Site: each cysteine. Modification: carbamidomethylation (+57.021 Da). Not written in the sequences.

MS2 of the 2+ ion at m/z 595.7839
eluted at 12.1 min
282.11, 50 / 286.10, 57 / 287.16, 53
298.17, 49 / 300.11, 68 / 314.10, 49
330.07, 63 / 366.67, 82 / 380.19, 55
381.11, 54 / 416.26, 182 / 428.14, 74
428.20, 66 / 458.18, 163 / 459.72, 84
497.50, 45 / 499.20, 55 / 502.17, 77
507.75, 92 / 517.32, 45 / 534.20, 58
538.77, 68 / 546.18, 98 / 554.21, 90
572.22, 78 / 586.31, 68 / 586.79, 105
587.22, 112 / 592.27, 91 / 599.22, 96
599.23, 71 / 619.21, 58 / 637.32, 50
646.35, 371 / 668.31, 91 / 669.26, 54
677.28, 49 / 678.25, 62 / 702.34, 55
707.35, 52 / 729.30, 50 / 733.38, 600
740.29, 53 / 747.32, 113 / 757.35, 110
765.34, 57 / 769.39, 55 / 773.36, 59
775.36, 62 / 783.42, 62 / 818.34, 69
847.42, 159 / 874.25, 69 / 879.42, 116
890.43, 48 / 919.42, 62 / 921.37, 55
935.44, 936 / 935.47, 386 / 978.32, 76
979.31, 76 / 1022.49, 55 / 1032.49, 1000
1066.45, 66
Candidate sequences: {"GTPSDSETLQR": 0.98}
Calculated monoisotopic mass: 1189.5575 Da | Precursor mass error: -3.6 ppm | Matched intensity: 42% | Bonds covered: 5 of 10 | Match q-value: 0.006
Peak annotations: 416.26 -> y3; 507.75 -> y9-H2O++; 646.35 -> y5; 733.38 -> y6; 935.44 -> y8; 1032.49 -> y9

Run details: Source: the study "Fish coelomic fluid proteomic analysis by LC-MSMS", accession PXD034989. enzyme=trypsin. Note that the instrument was timsTOF Pro.